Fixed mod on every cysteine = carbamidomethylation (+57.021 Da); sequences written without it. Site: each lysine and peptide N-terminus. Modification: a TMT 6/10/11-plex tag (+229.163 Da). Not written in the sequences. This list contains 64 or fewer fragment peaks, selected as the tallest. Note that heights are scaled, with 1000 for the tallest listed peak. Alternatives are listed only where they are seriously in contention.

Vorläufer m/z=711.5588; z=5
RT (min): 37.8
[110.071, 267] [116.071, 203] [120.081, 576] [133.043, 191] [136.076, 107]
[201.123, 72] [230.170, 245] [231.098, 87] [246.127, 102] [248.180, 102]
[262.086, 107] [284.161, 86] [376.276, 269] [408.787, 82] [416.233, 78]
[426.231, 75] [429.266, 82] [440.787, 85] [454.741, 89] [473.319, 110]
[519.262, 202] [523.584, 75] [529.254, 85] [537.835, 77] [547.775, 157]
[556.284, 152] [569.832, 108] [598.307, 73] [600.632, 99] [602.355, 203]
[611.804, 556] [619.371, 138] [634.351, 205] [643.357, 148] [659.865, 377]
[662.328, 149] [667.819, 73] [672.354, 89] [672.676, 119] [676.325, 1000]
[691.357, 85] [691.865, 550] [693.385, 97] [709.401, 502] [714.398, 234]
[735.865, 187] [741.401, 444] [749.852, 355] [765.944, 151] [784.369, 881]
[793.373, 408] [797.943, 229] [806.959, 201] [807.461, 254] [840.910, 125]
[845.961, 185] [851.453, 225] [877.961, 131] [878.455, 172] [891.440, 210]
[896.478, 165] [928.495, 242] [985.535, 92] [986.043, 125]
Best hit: ADVQAHGEGQEFSITCLVDEEEM(ox)KK
Posterior probability: 99%
Modified residues: oxidation on M23 | Elemental formula: C143[13C]12H248N35[15N]3O52S2 | Theoretical neutral mass: 3552.7685 Da | Intensity explained: 75% | Cleavages seen: 19 of 24 | Taxon: Homo sapiens | Order not fixed by the main ion series: A1-D2, V3-Q4, I14-T15, M23-K24
Labelled peaks: 376.276 [y1] | 440.787 [y3 2+] | 569.832 [y5 2+] | 634.351 [y6 2+] | 691.865 [y7 2+] | 741.401 [y8 2+] | 797.943 [y9 2+] | 877.961 [y10 2+] | 416.233 [b2] | 643.357 [b4] | 714.398 [b5] | 851.453 [b6] | 426.231 [b6 2+] | 454.741 [b7 2+] | 519.262 [b8 2+] | 547.775 [b9 2+] | 611.804 [b10 2+] | 676.325 [b11 2+] | 749.852 [b12 2+] | 793.373 [b13 2+] | 408.787 [y3-CH4SO 2+] | 537.835 [y5-CH4SO 2+] | 602.355 [y6-CH4SO 2+] | 659.865 [y7-CH4SO 2+] | 709.401 [y8-CH4SO 2+] | 765.944 [y9-CH4SO 2+] | 845.961 [y10-CH4SO 2+] | 891.440 [b7-NH3] | 667.819 [b11-NH3 2+] | 784.369 [b13-H2O 2+] | 840.910 [b14-H2O 2+] | 201.123 [int. SI] | 262.086 [int. TC] | 110.071 [imm H] | 120.081 [imm F] | 133.043 [imm C(cam)] | 230.170 [intact tag] | 878.455 [y10 2+ 13C]

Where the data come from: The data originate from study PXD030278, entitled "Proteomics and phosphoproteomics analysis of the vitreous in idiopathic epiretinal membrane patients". The biological source of the sample is Homo sapiens. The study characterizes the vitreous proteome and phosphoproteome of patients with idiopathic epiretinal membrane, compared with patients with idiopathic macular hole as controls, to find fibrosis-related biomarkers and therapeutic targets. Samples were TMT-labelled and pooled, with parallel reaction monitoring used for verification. Recorded for this sample: material: vitreous humor. Proteolysis was carried out with trypsin. Instrument and fragmentation method: Orbitrap Exploris 480, HCD.